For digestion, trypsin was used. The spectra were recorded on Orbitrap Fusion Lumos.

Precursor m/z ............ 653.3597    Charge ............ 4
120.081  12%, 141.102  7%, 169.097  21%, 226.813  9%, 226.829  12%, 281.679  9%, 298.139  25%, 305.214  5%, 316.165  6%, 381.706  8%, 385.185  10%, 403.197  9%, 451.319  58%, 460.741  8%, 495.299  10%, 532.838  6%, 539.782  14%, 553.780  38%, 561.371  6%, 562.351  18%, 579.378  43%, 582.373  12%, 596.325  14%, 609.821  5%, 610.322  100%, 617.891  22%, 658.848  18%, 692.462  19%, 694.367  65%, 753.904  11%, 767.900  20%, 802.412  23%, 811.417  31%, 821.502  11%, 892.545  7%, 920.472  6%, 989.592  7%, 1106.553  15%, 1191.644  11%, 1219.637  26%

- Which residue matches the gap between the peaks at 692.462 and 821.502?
  A difference of 129.040 is observed; it matches glutamate (E), residue mass 129.043.

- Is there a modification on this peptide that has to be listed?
  Yes, this peptide has a TMTpro tag on the N-terminus and a TMTpro tag on K18.

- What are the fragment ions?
  451.319 (y1) | 579.378 (y2) | 692.462 (y3) | 821.502 (y4) | 892.545 (y5) | 989.592 (y6) | 495.299 (y6++) | 381.706 (b4++) | 920.472 (b6) | 460.741 (b6++) | 1106.553 (b7) | 553.780 (b7++) | 1219.637 (b8) | 610.322 (b8++) | 658.848 (b9++) | 694.367 (b10++) | 767.900 (b11++) | 811.417 (b12++) | 561.371 (y2-H2O) | 562.351 (y2-NH3) | 281.679 (y2-NH3++) | 802.412 (b12-H2O++) | 1191.644 (a8) | 141.102 (internal PA-CO) | 169.097 (internal PA) | 298.139 (internal PAE) | 316.165 (internal PAF) | 403.197 (internal PAFS) | 120.081 (Imm-F) | 305.214 (whole tag)

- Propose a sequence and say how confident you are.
  (tmtpro)-RGEDASWLPAFSPAELQK(tmtpro)
P(correct): 0.99
Other possibilities: n/a

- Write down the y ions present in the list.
  y1, y2, y3, y4, y5 and y6.

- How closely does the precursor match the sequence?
  Compared with the calculated m/z (653.3597), the error amounts to -0.1 ppm.

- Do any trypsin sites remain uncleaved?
  n = 1; after R1.